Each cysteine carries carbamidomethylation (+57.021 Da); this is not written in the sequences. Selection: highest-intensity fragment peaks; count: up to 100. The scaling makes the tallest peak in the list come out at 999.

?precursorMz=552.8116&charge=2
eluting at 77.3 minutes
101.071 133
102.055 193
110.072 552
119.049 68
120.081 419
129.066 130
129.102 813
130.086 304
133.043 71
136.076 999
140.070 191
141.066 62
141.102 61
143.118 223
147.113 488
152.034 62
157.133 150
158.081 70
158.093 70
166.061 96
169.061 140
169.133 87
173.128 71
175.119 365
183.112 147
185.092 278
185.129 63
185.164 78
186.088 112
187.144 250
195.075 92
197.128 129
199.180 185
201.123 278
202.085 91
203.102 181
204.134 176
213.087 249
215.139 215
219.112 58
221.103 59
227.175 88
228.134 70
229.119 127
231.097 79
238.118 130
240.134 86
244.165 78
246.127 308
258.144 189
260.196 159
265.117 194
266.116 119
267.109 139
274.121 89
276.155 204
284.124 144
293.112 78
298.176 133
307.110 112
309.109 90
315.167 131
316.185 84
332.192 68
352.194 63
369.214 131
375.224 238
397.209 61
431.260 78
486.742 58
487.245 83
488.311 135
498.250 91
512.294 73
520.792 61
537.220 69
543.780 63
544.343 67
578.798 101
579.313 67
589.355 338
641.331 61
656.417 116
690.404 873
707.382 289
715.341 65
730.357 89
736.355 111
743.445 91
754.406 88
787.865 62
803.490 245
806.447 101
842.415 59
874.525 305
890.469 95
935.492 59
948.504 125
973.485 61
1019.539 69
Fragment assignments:
  147.113 y1 +K
  276.155 y2 +E
  375.224 y3 +V
  488.311 y4 +L
  589.355 y5 +T
  690.404 y6 +T
  803.490 y7 +L
  874.525 y8 +A
  231.097 b2 +ET
  129.102 y1-H2O
  130.086 y1-NH3
  258.144 y2-H2O
  213.087 b2-H2O
  284.124 b3-H2O
  397.209 b4-H2O
  102.055 a1
  203.102 a2
  298.176 internal LTT-H2O
  316.185 internal LTT
Shortlist:
  ETALTTLVEK	confident
PTMs: none
Monoisotopic mass: 1103.6074 Da
Backbone bonds with an ion: 8 of 9
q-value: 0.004
Source protein: Sarcoplasmic/endoplasmic reticulum calcium ATPase 1 (Atp2a1, Q8R429)
Species: Mus musculus
Peptide ends: one end was not made by the enzyme

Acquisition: Sample: Mus musculus. The digesting enzyme was trypsin.